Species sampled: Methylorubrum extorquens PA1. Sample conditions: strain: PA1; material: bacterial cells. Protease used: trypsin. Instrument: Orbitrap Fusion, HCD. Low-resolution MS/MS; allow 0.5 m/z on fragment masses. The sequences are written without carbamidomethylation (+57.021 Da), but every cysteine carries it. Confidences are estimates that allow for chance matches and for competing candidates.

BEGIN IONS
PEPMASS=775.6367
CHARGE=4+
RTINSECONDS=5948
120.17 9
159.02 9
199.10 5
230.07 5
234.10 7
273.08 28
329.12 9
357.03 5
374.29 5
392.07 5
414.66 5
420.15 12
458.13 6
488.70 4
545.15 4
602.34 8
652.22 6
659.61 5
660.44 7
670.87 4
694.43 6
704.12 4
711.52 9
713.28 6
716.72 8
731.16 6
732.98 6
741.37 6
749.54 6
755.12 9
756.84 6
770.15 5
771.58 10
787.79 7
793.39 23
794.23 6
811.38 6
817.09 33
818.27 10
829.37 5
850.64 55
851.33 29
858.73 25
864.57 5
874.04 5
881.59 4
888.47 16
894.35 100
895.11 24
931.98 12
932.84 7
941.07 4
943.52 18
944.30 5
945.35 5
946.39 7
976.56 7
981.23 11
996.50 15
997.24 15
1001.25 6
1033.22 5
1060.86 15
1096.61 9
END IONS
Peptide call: [Carbamyl]-DNFMTADAAKEFGLIDDILHKRPEPAAA (85%)
Mods: carbamylation on the N-terminus
Elemental formula: C136H211N37O44S
Theoretical neutral mass: 3098.5131 Da
Precursor error: +1.5 ppm
Species: Methylorubrum extorquens
Measured neutral mass: 3098.518 Da
Matched peaks: 120.17: imm(F), 159.02: b1, 273.08: b2, 329.12: y4, 392.07: a3, 420.15: b3, 458.13: y5, 652.22: b5, 694.43: y7-17, 711.52: y7, 755.12: y21^3, 793.39: y22^3, 817.09: y23^3, 850.64: y24^3, 858.73: y16^2, 894.35: y25^3, 931.98: y17^2, 943.52: y26^3, 976.56: y9, 981.23: y27^3, 996.50: y18^2, 1060.86: y19^2